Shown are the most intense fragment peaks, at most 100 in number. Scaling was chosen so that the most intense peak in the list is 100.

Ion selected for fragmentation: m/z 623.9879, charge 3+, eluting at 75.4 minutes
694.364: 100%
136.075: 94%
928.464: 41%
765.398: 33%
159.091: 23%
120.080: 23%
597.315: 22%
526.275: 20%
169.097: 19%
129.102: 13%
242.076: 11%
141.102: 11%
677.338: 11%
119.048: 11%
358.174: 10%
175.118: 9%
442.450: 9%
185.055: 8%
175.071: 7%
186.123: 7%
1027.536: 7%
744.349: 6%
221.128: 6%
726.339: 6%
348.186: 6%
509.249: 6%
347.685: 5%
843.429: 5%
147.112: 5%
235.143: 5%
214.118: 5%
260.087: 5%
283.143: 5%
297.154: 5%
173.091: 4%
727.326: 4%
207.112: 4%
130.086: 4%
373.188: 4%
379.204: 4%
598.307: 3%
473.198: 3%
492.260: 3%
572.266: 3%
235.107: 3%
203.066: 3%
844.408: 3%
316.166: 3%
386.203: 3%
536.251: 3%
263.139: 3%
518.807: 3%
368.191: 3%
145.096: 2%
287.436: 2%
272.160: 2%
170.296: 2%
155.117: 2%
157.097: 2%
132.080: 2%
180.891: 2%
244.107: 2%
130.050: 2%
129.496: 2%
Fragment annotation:
175.118  y(1) +R
379.204  y(3) +GF
526.275  y(4) +F
597.315  y(5) +A
694.364  y(6) +P
347.685  y(6)^2+
765.398  y(7) +A
928.464  y(8) +Y
1027.536  y(9) +V
203.066  b(2) +DS
260.087  b(3) +G
473.198  b(5) +VN
572.266  b(6) +V
744.349  b(8) +TA
509.249  y(4)-NH3
677.338  y(6)-NH3
185.055  b(2)-H2O
242.076  b(3)-H2O
726.339  b(8)-H2O
727.326  b(8)-NH3
175.071  a(2)
129.102  internal-GV-CO
141.102  internal-AP-CO
145.096  internal-TA-CO
157.097  internal-GV
169.097  internal-AP
173.091  internal-TA
186.123  internal-VN-CO
207.112  internal-YA-CO
214.118  internal-VN
235.107  internal-YA
235.143  internal-VY-CO
263.139  internal-VY
272.160  internal-VTA
316.166  internal-PAF
373.188  internal-PAFG
386.203  internal-NVTA
120.080  imm(F)
136.075  imm(Y)
Suggested sequence: DSGVNVTAVVYAPAFGFR
Confidence: very strong, 99%
Alternatives: none
Monoisotopic mass: 1868.9421 Da; Precursor mass error: -0.1 ppm; Bond coverage: 13 of 17

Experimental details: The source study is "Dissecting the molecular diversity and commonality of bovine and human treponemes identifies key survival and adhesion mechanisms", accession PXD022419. Experimental condition: material: cell pellet. The proteins were cleaved with trypsin. Spectra were acquired on Q Exactive.